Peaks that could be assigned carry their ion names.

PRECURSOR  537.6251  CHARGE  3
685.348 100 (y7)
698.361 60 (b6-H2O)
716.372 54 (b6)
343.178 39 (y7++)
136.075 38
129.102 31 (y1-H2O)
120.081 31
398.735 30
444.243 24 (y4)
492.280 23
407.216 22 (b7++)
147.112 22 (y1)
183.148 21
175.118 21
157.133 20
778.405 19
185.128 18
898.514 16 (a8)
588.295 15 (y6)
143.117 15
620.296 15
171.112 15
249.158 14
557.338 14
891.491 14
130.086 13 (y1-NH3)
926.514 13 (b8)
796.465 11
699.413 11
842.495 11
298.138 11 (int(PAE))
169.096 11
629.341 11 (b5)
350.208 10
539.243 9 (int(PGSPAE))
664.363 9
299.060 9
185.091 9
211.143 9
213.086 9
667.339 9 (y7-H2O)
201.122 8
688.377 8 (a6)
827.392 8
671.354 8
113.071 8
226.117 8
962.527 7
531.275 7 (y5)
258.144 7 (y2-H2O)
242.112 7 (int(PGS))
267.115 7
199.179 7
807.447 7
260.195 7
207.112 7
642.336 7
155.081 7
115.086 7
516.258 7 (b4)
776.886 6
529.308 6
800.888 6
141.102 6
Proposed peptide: IRDMLSPLPGSPAEK
How sure: 0.99
Calculated mass: 1609.8498 Da | Intensity explained: 48% | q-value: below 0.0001 | Protein: Biliverdin reductase A (blvra, A0A671UCA6)
Likely co-fragmented peptide: LALNTAPFTK (2+, m/z 538.31): 185.128 b2, 492.280 y4, 664.363 y6, 778.405 y7, 891.491 y8, 962.527 y9

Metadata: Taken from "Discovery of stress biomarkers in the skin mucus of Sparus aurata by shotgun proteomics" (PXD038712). Species sampled: Sparus aurata. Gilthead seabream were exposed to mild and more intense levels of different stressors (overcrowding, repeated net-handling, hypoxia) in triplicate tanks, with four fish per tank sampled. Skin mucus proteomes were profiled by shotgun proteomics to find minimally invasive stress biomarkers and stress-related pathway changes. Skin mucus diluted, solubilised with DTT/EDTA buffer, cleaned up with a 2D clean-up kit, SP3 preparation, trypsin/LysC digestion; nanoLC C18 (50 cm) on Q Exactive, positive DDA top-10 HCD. The sample: material: skin mucus; treatment: hypoxia. Proteolysis: trypsin. The instrument used was Q Exactive.